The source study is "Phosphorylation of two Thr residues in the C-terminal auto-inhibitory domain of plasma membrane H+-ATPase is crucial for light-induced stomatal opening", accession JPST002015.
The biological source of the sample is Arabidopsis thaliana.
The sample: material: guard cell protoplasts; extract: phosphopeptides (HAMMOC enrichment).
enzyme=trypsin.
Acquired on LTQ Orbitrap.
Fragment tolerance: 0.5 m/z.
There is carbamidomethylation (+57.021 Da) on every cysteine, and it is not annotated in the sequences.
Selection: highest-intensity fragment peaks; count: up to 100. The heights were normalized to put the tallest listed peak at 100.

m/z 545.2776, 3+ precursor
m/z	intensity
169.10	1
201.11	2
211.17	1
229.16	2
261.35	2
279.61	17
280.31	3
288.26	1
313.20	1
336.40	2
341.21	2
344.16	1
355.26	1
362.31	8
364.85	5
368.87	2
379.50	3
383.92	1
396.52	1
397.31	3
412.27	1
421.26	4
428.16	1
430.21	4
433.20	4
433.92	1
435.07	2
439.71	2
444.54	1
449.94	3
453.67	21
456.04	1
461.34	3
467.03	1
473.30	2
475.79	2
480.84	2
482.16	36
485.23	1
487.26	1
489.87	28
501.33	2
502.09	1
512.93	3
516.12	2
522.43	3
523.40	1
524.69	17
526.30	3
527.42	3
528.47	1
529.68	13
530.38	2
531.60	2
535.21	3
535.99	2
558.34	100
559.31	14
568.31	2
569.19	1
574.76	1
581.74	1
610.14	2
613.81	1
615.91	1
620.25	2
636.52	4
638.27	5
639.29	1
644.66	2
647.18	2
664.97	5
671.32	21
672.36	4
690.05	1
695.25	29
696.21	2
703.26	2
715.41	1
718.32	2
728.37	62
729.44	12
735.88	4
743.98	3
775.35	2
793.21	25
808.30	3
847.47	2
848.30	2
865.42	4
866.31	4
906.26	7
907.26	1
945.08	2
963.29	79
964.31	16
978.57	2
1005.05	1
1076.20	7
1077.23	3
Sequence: DIS[+79.9663]PTAAGLGLPVTGGK (prob. 0.95)
Calculated mass: 1632.8124 Da; Mass error: -0.9 ppm; Share of listed intensity explained: 74%; Bond coverage: 4 of 16; Neutral mass: 1632.811 Da
Ions assigned: 201.11 is a2+; 279.61 is y6++; 364.85 is y8++; 421.26 is y9++; 433.20 is b10-H3PO4++; 453.67 is b9++; 482.16 is b10++; 489.87 is b11-H3PO4++; 529.68 is b11-H2O++; 558.34 is y6+; 559.31 is y6+ iso1; 671.32 is y7+; 672.36 is y7+ iso1; 695.25 is b8-H3PO4+ or b16-H3PO4++; 728.37 is y8+; 729.44 is y8+ iso1; 793.21 is b8+; 808.30 is b9-H3PO4+; 865.42 is b10-H3PO4+; 906.26 is b9+; 907.26 is b9+ iso1; 963.29 is b10+; 964.31 is b10+ iso1